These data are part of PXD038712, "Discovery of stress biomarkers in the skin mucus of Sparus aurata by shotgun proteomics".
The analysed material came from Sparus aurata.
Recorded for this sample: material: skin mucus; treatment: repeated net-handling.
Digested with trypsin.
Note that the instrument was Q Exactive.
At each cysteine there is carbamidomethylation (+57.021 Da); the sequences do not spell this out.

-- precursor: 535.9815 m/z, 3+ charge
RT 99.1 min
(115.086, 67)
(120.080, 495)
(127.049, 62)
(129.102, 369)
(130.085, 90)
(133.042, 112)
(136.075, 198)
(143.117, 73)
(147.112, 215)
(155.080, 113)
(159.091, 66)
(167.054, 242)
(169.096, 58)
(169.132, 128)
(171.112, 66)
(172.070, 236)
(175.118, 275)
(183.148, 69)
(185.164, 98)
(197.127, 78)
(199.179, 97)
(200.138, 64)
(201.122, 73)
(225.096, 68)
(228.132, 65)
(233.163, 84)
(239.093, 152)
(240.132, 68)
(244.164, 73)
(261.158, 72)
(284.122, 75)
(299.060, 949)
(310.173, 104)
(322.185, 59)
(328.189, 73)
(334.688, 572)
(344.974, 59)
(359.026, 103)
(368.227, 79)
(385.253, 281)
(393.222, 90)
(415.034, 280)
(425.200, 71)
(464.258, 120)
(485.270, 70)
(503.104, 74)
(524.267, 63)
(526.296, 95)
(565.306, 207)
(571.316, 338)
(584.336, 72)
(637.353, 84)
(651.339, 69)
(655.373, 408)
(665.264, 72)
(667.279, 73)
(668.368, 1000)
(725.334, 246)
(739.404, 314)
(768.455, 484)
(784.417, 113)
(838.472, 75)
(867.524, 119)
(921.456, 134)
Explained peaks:
m/z 175.118: y1
m/z 240.132: b2-18
m/z 284.122: PGE internal
m/z 328.189: b6(2+)
m/z 334.688: y6(2+)
m/z 368.227: y3-17
m/z 385.253: y3
m/z 485.270: b4
m/z 571.316: y5
m/z 584.336: b5
m/z 651.339: y6-17
m/z 655.373: b6
m/z 668.368: y6
m/z 739.404: y7
m/z 768.455: b7
m/z 838.472: y8
m/z 867.524: b8
Call: KENIVALVAPGEPLR
Certainty: almost certain, 99%
Elemental formula: C72H124N20O21 | Mass error: -1.4 ppm | Backbone bonds with an ion: 9 of 14 | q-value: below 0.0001 | Source protein: Tripartite motif containing 16 (trim16, A0A671XPR1) | Position in protein: 601-615 | Organism: Sparus aurata | Precursor neutral mass: 1604.923 Da | Residues whose order the peaks leave open: K1-I4, G11-E12, P13-L14
Probably co-isolated: GNIFLVDYK (2+, m/z 534.79): y1 147.112, b2 172.070, y2 310.173, y3 425.200, y4 524.267, y5 637.353, y6 784.417